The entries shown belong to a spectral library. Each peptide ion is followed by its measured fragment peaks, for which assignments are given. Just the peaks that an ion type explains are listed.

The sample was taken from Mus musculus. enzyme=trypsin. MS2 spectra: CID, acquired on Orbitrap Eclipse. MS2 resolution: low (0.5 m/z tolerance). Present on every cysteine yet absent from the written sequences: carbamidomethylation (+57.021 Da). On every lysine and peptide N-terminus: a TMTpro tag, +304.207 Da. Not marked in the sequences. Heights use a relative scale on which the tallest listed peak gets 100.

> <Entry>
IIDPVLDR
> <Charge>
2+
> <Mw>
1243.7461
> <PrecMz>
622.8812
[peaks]
390.37 : 1% <a1>
418.38 : 7% <b1>
531.49 : 3% <b2>
599.49 : 100% <y5>
646.48 : 80% <b3>
647.45 : 6% <b3 isotope>
827.55 : 5% <y7>
842.57 : 4% <b5>
955.63 : 2% <b6>
1070.67 : 10% <b7>
END
How sure: 0.99